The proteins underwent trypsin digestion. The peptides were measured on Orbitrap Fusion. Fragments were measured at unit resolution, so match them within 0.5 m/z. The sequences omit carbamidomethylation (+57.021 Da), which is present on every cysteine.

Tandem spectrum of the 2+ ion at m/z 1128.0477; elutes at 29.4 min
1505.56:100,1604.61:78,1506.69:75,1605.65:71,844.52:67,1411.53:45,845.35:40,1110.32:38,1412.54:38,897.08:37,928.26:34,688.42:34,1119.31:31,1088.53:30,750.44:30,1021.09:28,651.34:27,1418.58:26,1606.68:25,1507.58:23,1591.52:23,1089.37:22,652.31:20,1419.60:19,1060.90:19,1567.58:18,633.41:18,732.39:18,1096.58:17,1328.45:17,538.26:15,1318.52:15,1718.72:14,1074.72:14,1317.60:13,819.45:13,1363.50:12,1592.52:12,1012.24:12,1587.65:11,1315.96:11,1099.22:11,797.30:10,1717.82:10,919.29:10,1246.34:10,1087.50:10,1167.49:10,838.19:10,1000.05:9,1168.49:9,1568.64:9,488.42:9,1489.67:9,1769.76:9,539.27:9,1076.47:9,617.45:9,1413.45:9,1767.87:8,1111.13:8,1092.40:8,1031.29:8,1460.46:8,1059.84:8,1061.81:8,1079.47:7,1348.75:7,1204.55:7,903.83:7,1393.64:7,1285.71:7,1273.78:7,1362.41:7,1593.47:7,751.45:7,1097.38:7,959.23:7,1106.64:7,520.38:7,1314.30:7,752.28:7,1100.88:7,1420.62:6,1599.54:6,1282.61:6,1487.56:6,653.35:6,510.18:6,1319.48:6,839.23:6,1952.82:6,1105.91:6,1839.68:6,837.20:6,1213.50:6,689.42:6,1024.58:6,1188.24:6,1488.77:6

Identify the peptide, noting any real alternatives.
TIADHIVSTNDEDGVAEAIER [almost certain]

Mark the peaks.
y4+ (488.42), a5+ (510.18), b5-H2O+ (520.38), b5+ (538.26), y5+ (617.45), b6-H2O+ (633.41), b6+ (651.34), y6+ (688.42), y6+ 13C (689.42), b7-H2O+ (732.39), b7+ (750.44), b7+ 13C (751.45), b8-H2O+ (819.45), y8+ (844.52), y8+ 13C (845.35), y17++ (928.26), y19++ (1021.09), a10+ (1024.58), y10+ (1088.53), y10+ 13C (1089.37), precursor-H2O++ (1119.31), b11+ (1167.49), y12+ (1317.60), b13-H2O+ (1393.64), b13+ (1411.53), b13+ 13C (1412.54), y13+ (1418.58), y13+ 13C (1419.60), y14-H2O+ (1487.56), y14+ (1505.56), y14+ 13C (1506.69), b15+ (1567.58), b15+ 13C (1568.64), y15-NH3+ (1587.65), y15+ (1604.61), y15+ 13C (1605.65), y16+ (1717.82), b17+ (1767.87), y18-NH3+ (1952.82)